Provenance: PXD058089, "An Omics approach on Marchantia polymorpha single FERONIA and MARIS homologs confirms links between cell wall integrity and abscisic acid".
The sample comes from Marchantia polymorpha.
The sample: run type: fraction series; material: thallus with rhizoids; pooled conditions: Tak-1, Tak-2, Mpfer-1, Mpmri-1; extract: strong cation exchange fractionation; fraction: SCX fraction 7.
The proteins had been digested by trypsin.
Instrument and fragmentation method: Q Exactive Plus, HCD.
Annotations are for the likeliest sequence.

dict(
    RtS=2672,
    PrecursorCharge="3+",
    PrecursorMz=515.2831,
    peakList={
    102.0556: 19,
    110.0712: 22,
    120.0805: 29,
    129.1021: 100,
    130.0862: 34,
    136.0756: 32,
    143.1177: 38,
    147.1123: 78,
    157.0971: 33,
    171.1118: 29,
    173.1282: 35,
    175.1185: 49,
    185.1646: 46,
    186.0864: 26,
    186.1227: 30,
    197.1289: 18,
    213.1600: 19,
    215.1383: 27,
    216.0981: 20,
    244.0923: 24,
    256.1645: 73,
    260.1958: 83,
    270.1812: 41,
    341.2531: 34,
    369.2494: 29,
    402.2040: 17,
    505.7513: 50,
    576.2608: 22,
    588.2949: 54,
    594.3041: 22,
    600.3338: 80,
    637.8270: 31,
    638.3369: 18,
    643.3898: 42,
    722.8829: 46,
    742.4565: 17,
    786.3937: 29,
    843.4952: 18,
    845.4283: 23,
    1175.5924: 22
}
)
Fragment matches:
* 147.1123 = y1
* 260.1958 = y2
* 600.3338 = y5
* 1175.5924 = y11
* 588.2949 = y11 2+
* 637.8270 = y12 2+
* 722.8829 = y14 2+
* 157.0971 = b2
* 270.1812 = b3
* 369.2494 = b4
* 130.0862 = y1-NH3
* 129.1021 = a2
* 341.2531 = a4
* 143.1177 = internal GL-CO
* 171.1118 = internal GL
* 185.1646 = internal LV-CO
* 213.1600 = internal LV
* 216.0981 = internal QD-CO
* 244.0923 = internal QD
Hits:
#1 VGLVSSASKDPQDLK: near certain
Mods: none; Precursor error: +1.4 ppm; Explained intensity: 58%; Backbone bonds with an ion: 7 of 14